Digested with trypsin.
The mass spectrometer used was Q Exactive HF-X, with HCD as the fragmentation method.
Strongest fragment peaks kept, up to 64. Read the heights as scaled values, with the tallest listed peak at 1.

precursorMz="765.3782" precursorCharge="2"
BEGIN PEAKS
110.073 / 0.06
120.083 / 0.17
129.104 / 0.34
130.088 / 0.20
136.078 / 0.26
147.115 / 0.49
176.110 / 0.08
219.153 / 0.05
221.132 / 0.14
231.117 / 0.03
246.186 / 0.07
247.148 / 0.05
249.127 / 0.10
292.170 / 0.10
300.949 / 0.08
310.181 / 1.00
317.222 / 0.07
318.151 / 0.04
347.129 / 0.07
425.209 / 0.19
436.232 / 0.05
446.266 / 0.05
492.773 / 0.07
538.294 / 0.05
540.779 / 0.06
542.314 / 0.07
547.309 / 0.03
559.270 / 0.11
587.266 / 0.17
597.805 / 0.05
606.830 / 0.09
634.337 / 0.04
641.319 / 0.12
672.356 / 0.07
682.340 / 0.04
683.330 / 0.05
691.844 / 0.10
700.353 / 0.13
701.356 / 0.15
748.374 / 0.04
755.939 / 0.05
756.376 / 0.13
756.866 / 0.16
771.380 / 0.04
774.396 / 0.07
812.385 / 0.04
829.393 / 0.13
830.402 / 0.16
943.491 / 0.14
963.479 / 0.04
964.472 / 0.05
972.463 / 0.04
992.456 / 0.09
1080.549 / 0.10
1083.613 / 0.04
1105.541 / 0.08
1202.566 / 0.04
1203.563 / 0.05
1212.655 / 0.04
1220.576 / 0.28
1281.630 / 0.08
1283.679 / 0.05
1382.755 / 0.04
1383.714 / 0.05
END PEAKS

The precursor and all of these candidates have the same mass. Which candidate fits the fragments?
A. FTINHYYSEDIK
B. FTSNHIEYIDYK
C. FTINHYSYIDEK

Option B, FTSNHIEYIDYK.

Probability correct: 99%
Annotation: imm(H) at 110.073, imm(F) at 120.083, y1-H2O at 129.104, y1-NH3 at 130.088, imm(Y) at 136.078, y1 at 147.115, a2 at 221.132, b2-H2O at 231.117, b2 at 249.127, y2-H2O at 292.170, y2 at 310.181, b3-H2O at 318.151, y3 at 425.209, y4 at 538.294, y8++ at 540.779, a5 at 559.270, b5 at 587.266, y9++ at 597.805, y10++ at 641.319, a6 at 672.356, b6-H2O at 682.340, b6-NH3 at 683.330, y11++ at 691.844, b6 at 700.353, y5 at 701.356, precursor-H2O++ at 756.376, precursor-NH3++ at 756.866, b7 at 829.393, y6 at 830.402, y7 at 943.491, a8 at 964.472, b8 at 992.456, y8 at 1080.549, b9 at 1105.541, b10-H2O at 1202.566, b10-H2O iso1 at 1203.563, b10 at 1220.576, y10 at 1281.630